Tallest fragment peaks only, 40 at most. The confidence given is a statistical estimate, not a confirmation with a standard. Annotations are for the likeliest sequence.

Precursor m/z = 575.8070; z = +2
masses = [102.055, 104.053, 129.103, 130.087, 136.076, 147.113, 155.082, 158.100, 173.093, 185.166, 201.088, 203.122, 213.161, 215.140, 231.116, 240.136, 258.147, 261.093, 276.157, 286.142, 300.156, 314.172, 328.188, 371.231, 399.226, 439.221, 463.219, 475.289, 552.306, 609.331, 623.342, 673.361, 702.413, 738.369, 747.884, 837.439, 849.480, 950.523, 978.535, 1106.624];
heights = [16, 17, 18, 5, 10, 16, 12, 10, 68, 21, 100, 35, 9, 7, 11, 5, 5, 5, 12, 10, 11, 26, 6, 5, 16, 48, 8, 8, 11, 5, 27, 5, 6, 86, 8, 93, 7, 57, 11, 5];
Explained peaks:
147.11	y1
276.16	y2
439.22	y3
552.31	y4
623.34	y5
738.37	y6
837.44	y7
950.52	y8
201.09	b2
314.17	b3
129.10	y1-18
130.09	y1-17
258.15	y2-18
173.09	a2
185.17	int(IV-28)
213.16	int(IV)
286.14	int(VDA)
300.16	int(DAI)
328.19	int(IVD)
399.23	int(IVDA)
463.22	int(DAIY)
102.06	E immonium
136.08	Y immonium
Proposed sequence: AEIVDAIYEK [0.99]
Mods: none
Formula: C52H83N11O18
Theoretical neutral mass: 1149.5918 Da
Error: +6.7 ppm
Explained intensity: 81%
Bond coverage: 8 of 9
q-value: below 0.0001
Organism: Nitratidesulfovibrio vulgaris
Probable co-eluting peptide: MVMEQKEFNIAGTVK/3 at m/z 575.63, with b2 231.12, y5 475.29, y7 702.41, y9 978.54, y10 1106.62

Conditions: Species listed for the study: Nitratidesulfovibrio vulgaris str. Hildenborough and Methanococcus maripaludis S2. Sample conditions: material: whole cells; medium: CCMA medium, anaerobic, 37 °C; time: stationary phase. Digestion enzyme: trypsin. The mass spectrometer used was Orbitrap Exploris 480, with HCD as the fragmentation method.